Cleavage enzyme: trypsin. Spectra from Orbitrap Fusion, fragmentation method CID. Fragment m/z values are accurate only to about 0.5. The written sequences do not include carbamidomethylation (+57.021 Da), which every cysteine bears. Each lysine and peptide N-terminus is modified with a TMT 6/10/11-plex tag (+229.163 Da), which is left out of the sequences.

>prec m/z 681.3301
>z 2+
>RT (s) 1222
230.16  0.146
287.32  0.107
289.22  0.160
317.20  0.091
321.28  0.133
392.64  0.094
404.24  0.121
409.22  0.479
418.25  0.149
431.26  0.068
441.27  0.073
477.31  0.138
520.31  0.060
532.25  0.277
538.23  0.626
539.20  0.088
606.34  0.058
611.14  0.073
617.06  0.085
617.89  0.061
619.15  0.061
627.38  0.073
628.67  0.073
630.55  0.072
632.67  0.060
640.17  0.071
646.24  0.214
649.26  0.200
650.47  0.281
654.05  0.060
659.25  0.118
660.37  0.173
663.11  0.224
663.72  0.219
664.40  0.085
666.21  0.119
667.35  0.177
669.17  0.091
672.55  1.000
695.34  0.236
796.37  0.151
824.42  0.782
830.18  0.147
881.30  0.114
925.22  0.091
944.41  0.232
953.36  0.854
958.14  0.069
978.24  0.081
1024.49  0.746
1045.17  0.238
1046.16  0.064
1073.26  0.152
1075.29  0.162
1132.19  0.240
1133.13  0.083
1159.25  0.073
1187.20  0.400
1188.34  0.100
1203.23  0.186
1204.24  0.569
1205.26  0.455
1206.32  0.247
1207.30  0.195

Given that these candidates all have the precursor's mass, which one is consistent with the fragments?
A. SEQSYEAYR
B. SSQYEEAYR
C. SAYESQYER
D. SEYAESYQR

B, that is, SSQYEEAYR. Matching the b and y ions to the spectrum gives 8 for A, 14 for B, 3 for C and 3 for D.

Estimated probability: 99%
Interpreted peaks: 672.55 -> precursor-H2O^2; 953.36 -> b6; 824.42 -> b5; 1024.49 -> b7; 538.23 -> y4; 409.22 -> y3; 532.25 -> b3; 695.34 -> b4; 649.26 -> y5-H2O; 667.35 -> y5; 289.22 -> a1; 796.37 -> a5; 404.24 -> b2; 317.20 -> b1; 539.20 -> y4+i; 520.31 -> y4-H2O